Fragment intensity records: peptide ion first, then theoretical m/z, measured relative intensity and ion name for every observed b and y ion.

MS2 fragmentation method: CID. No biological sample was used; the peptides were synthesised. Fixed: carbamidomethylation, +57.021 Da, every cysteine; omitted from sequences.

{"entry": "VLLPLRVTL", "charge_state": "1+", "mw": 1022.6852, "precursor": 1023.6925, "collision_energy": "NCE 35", "masses": [326.244,332.218,423.297,488.319,536.381,601.403,692.482,698.456,791.550,811.540,892.598,924.624], "heights": [2,1,5,6,4,2,100,49,27,16,41,4], "assignment": ["b3","y3","b4","y4","b5","y5","b6","y6","b7","y7","b8","y8"]}

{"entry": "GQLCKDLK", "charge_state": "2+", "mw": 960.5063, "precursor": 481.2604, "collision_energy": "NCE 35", "masses": [147.113,186.087,252.163,260.197,294.152,299.171,332.178,375.224,452.750,503.319,587.297,663.349,702.324,776.433,815.408,904.492], "heights": [4,1,2,49,2,4,4,6,74,1,5,100,48,1,10,1], "assignment": ["y1","b2","y4 2+","y2","b5 2+","b3","y5 2+","y3","y7 2+","y4","b5","y5","b6","y6","b7","y7"]}

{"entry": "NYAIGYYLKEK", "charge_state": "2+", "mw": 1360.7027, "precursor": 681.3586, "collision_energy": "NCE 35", "masses": [276.155,278.114,349.151,404.250,422.234,450.745,462.235,507.287,517.334,519.256,542.805,608.306,624.337,680.398,843.461,845.383,900.483,958.467,1013.567,1084.604,1086.562,1215.604,1247.667], "heights": [3,31,54,5,1,2,6,3,6,2,23,1,16,1,12,2,100,2,49,45,2,6,1], "assignment": ["y2","b2","b3","y3","y6 2+","y7 2+","b4","y8 2+","y4","b5","y9 2+","b10 2+","y10 2+","y5","y6","b7","y7","b8","y8","y9","b9","b10","y10"]}

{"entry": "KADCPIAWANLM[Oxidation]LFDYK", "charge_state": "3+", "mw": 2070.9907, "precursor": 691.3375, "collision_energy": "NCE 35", "masses": [200.139,213.105,238.102,286.628,286.639,310.176,315.166,343.171,343.181,378.689,416.699,425.203,471.729,473.241,475.197,507.247,530.263,564.269,565.781,572.250,572.271,620.811,658.821,685.334,685.356,750.871,750.881,756.371,799.408,824.405,832.391,879.423,881.918,936.937,942.450,945.475,963.450,972.455,1013.487,1059.518,1127.530,1130.555,1240.614,1316.634,1387.650,1387.672,1597.808], "heights": [1,1,1,1,1,49,5,9,9,7,9,81,43,22,18,71,38,16,32,83,83,47,38,44,44,77,77,72,8,100,90,5,77,10,41,34,62,2,27,79,13,28,2,7,2,2,1], "assignment": ["b2","y3 2+","b4 2+","b5 2+","y4 2+","y2","b3","b6 2+","y5 2+","b7 2+","y6 2+","y3","b8 2+","y7 2+","b4","b9 2+","y8 2+","b10 2+","y9 2+","b5","y4","b11 2+","y10 2+","b6","y5","b13 2+","y12 2+","b7","y13 2+","b14 2+","y6","y14 2+","b15 2+","y15 2+","b8","y7","b16 2+","y16 2+","b9","y8","b10","y9","b11","y10","b12","y11","y13"]}

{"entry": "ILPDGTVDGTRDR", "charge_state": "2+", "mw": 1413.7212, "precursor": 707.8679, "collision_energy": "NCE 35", "masses": [227.175,290.146,324.228,360.175,409.709,439.255,446.247,460.233,488.744,496.277,546.257,547.295,563.299,594.784,597.324,604.316,651.326,696.393,719.343,811.420,818.411,868.441,919.459,969.489,976.481,1091.508,1125.590,1188.560,1240.617,1301.644], "heights": [1,1,1,1,1,1,1,1,100,1,2,1,1,42,1,22,5,1,1,8,1,1,1,1,1,1,1,1,11,1], "assignment": ["b2","y2","b3","y6 2+","y7 2+","b4","y3","y8 2+","y9 2+","b5","y10 2+","y4","b11 2+","y11 2+","b6","y5","y12 2+","b7","y6","b8","y7","b9","y8","b10","y9","y10","b11","y11","b12","y12"]}

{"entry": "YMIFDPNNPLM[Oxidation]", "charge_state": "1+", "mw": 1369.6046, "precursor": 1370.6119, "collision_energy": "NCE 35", "masses": [408.195,490.233,555.264,604.276,670.291,701.329,767.343,816.356,881.386,963.424,995.429,1076.508,1092.482,1205.566,1207.549], "heights": [1,8,1,4,7,100,3,41,9,23,69,14,6,45,1], "assignment": ["b3","y4","b4","y5","b5","y6","b6","y7","b7","y8","b8","y9","b9","b10","y10"]}

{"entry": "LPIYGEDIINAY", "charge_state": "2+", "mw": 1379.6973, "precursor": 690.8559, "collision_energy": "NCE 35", "masses": [211.144,253.118,324.228,367.161,480.245,487.292,544.313,593.329,673.356,708.356,788.383,837.399,894.420,901.467,1014.551,1057.484,1128.594,1170.568,1199.631,1267.620], "heights": [2,24,12,38,28,11,16,7,84,6,6,3,7,80,100,13,55,1,71,1], "assignment": ["b2","y2","b3","y3","y4","b4","b5","y5","b6","y6","b7","y7","y8","b8","b9","y9","b10","y10","b11","y11"]}

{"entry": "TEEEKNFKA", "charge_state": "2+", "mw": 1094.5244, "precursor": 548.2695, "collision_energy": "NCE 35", "masses": [218.150,231.098,240.134,304.182,360.140,365.218,366.164,368.703,433.224,439.698,479.261,489.183,497.746,503.746,607.356,617.278,731.321,736.399,865.441,878.389,994.484,1006.484], "heights": [12,88,1,1,20,10,2,3,31,1,28,35,21,58,37,6,12,41,100,70,1,1], "assignment": ["y2","b2","y4 2+","y5 2+","b3","y3","b6 2+","y6 2+","y7 2+","b7 2+","y4","b4","y8 2+","b8 2+","y5","b5","b6","y6","y7","b7","y8","b8"]}

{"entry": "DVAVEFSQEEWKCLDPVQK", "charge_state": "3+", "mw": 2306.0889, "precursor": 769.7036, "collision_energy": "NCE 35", "masses": [236.150,275.171,286.140,350.205,374.240,385.208,430.221,471.293,494.268,514.251,586.320,587.308,651.829,661.319,699.404,716.350,724.838,780.380,804.854,823.896,859.434,861.396,897.430,918.909,961.951,967.435,987.529,1005.452,1011.485,1047.004,1080.999,1096.538,1134.495,1173.609,1302.651,1320.574,1431.694,1448.669,1721.784,1836.811], "heights": [1,4,15,2,6,9,5,27,9,10,16,22,11,23,30,29,25,8,13,24,19,9,56,18,100,11,13,9,69,85,15,3,6,2,3,8,1,3,1,1], "assignment": ["y4 2+","y2","b3","y6 2+","y3","b4","y7 2+","y4","y8 2+","b5","y5","y9 2+","y10 2+","b6","y6","y11 2+","b12 2+","y12 2+","b13 2+","y13 2+","y7","b14 2+","y14 2+","b15 2+","y15 2+","b16 2+","y8","b9","y16 2+","y17 2+","b18 2+","y18 2+","b10","y9","y10","b11","y11","b12","b14","b15"]}

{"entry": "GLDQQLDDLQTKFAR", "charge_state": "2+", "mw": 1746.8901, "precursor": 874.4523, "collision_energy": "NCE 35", "masses": [246.156,286.140,393.224,414.198,432.259,489.772,521.319,542.257,547.285,603.828,622.367,655.341,667.857,678.344,731.886,750.426,770.368,787.396,789.400,845.942,863.510,885.395,978.537,998.479,1093.564,1126.537,1206.648,1227.585,1334.706,1355.680,1462.765,1502.749,1573.786,1577.792], "heights": [2,4,34,5,2,4,17,9,1,4,43,11,7,1,53,36,16,1,50,15,75,9,85,12,100,8,84,7,20,7,1,8,12,1], "assignment": ["y2","b3","y3","b4","y7 2+","y8 2+","y4","b5","y9 2+","y10 2+","y5","b6","y11 2+","b12 2+","y12 2+","y6","b7","b14 2+","y13 2+","y14 2+","y7","b8","y8","b9","y9","b10","y10","b11","y11","b12","y12","b13","b14","y13"]}

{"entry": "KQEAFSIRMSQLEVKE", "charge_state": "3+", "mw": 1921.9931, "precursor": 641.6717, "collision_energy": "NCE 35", "masses": [229.124,257.161,276.155,309.179,346.174,373.208,375.224,386.203,402.716,416.724,457.241,480.767,482.244,504.266,546.287,560.295,589.803,604.309,617.350,653.832,660.353,691.341,710.374,733.887,745.409,769.406,774.896,804.425,824.430,832.441,833.927,888.477,897.956,960.526,963.482,1091.567,1119.583,1178.599,1232.667,1306.657,1319.699,1419.741,1466.767,1537.804,1548.784,1647.852], "heights": [1,1,10,1,1,1,14,1,1,1,1,2,1,2,1,2,3,2,4,7,3,1,13,7,2,12,83,1,98,3,40,24,100,1,2,1,1,1,1,1,1,1,1,1,1,1], "assignment": ["b4 2+","b2","y2","y5 2+","b6 2+","y6 2+","y3","b3","b7 2+","y7 2+","b4","b8 2+","y8 2+","y4","b9 2+","y9 2+","b10 2+","b5","y5","b11 2+","y11 2+","b6","b12 2+","y12 2+","y6","y13 2+","b13 2+","b7","b14 2+","y7","y14 2+","b15 2+","y15 2+","b8","y8","b9","y9","b10","y10","b11","y11","b12","y12","y13","b13","b14"]}